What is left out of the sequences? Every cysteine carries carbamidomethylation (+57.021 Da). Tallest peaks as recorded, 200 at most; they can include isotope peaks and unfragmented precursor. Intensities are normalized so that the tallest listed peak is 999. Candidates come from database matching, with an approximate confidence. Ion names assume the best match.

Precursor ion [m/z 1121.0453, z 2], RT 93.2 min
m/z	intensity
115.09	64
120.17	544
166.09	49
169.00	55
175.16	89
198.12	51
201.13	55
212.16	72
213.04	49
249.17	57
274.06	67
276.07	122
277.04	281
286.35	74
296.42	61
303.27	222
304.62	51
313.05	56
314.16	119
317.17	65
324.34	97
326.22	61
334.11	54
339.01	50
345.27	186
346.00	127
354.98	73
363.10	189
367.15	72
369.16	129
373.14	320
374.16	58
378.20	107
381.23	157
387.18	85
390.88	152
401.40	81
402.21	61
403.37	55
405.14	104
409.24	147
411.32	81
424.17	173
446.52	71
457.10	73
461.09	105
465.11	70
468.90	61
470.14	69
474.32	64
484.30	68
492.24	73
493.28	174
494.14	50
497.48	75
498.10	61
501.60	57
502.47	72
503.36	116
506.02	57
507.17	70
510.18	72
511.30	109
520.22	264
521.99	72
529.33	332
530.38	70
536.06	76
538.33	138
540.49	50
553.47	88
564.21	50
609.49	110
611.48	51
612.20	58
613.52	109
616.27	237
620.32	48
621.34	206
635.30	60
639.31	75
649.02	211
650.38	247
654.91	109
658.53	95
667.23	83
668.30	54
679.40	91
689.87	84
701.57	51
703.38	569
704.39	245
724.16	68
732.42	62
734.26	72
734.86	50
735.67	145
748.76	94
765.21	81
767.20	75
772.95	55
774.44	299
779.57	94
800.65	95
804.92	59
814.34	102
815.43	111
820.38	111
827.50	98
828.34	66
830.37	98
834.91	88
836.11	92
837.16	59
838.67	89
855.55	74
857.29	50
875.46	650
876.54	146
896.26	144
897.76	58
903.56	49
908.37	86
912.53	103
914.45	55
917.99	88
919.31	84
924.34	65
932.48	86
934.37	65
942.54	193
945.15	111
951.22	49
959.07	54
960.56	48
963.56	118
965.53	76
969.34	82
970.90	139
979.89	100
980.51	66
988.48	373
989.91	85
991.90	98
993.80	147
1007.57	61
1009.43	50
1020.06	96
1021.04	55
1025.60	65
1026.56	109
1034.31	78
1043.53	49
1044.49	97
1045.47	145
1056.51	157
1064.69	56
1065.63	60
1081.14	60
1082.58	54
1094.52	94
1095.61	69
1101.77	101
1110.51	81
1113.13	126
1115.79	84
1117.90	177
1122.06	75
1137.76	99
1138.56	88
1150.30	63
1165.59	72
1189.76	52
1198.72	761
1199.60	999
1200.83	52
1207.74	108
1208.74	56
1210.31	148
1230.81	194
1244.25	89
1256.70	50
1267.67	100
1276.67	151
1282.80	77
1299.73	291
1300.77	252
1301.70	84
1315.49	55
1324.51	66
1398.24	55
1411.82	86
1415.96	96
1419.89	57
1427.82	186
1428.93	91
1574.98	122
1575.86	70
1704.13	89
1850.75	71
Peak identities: 175.16 -> y1 +R | 303.27 -> y3 +GA | 529.33 -> y5 +PE | 616.27 -> y6 +S | 703.38 -> y7 +S | 774.44 -> y8 +A | 875.46 -> y9 +T | 988.48 -> y10 +L | 1101.77 -> y11 +I | 1198.72 -> y12 +P | 1299.73 -> y13 +T | 1427.82 -> y14 +Q | 1574.98 -> y15 +F | 538.33 -> b5 | 667.23 -> b6 +E | 814.34 -> b7 +F | 942.54 -> b8 +Q | 1043.53 -> b9 +T | 511.30 -> y5-H2O | 1282.80 -> y13-NH3 | 373.14 -> b4-H2O | 520.22 -> b5-H2O | 1026.56 -> b9-NH3 | 639.31 -> a6 | 914.45 -> a8 | 120.17 -> F immonium | 374.16 -> b4-H2O M+1 | 530.38 -> y5 M+1 | 704.39 -> y7 M+1 | 876.54 -> y9 M+1 | 1300.77 -> y13 M+1 | 1428.93 -> y14 M+1 | 1575.86 -> y15 M+1
Best hit: EGGFFEFQTPILTASSPEGAR (confidence 99%)
Molecular formula: C101H149N25O33; Calculated monoisotopic mass: 2240.0750 Da; Bonds covered: 14 of 20; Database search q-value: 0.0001; Precursor neutral mass: 2240.076 Da; Order taken from the database: E1-F5, P17-E18, G19-A20

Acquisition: The sample is from Methylorubrum extorquens PA1. Proteins were cut into peptides with trypsin. Mass spectrometer Orbitrap Fusion, fragmentation HCD. Low-resolution MS/MS; allow 0.5 m/z on fragment masses.